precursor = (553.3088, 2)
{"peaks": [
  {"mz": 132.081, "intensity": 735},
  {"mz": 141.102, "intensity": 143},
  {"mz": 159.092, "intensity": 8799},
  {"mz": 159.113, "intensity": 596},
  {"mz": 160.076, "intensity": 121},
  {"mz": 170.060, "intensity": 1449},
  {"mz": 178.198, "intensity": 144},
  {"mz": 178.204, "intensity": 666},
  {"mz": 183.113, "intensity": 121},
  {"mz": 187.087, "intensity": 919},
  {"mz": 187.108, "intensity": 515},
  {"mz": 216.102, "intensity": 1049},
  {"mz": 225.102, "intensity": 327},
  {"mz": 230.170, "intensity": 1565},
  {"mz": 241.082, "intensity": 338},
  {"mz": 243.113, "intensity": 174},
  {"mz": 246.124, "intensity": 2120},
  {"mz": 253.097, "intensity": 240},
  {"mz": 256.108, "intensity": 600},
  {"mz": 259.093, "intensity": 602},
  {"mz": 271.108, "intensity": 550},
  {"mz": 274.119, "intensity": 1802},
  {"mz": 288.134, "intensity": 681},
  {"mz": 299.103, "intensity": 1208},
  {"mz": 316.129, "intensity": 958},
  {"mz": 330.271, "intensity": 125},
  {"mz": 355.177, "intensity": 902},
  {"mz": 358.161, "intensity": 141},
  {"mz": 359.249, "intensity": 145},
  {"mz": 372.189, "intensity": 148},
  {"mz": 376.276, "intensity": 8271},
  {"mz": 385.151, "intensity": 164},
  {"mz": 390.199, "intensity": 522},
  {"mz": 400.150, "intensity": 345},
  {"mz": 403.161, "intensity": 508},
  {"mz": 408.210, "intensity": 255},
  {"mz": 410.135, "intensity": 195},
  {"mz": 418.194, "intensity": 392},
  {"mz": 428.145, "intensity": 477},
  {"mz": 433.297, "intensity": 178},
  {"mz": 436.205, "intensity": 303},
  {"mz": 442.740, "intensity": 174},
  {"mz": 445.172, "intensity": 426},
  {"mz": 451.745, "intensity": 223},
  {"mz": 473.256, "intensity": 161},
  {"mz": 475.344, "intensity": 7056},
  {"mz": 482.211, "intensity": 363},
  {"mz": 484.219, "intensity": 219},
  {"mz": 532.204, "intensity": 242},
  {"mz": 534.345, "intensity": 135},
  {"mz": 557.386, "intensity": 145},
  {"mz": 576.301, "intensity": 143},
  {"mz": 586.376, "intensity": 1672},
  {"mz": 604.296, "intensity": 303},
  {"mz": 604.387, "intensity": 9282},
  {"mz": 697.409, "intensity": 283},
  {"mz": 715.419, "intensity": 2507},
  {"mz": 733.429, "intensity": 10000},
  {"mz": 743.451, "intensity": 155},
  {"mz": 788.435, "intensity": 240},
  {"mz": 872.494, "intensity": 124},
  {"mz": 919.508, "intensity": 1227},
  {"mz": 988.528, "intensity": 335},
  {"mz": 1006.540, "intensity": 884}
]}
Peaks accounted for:
376.28 → y1 +K[TMT6plex]
475.34 → y2 +V
604.39 → y3 +E
733.43 → y4 +E
919.51 → y5 +W
1006.54 → y6 +S
187.11 → b2 +VS
359.25 → y1-NH3
586.38 → y3-H2O
715.42 → y4-H2O
451.75 → y5-NH3²⁺
988.53 → y6-H2O
355.18 → b3-H2O
484.22 → b4-H2O
159.11 → a2
241.08 → internal EE-H2O
246.12 → internal SW-CO
256.11 → internal SW-H2O
259.09 → internal EE
274.12 → internal SW
288.13 → internal WE-CO
316.13 → internal WE
358.16 → internal EEV
385.15 → internal SWE-H2O
403.16 → internal SWE
445.17 → internal WEE
532.20 → internal SWEE
159.09 → Imm-W
230.17 → tag ion
Ranking: {"VSWEEVK[TMT6plex]": 0.99}
Mods: a TMT 6/10/11-plex tag on K7
Elemental formula: C48[13C]4H81N10[15N]O15
Monoisotopic mass: 1104.6018 Da
Precursor error: +1.1 ppm
Matched intensity: 83%
Protein: Histidine--tRNA ligase, cytoplasmic (Hars1, Q61035)
Location: 244-250
Species: Mus musculus
Order not shown by the fragments: none

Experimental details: Sample species: Mus musculus. Recorded for this sample: run type: fraction series; material: liver; genotype: Hlcs floxed; time: 24 h fasted; tmt mix: eGFP-injected control and iCre-injected Hlcs liver knockout; fraction: 21. The enzyme used for digestion was trypsin. Instrument = Orbitrap Fusion Lumos; fragmentation = HCD.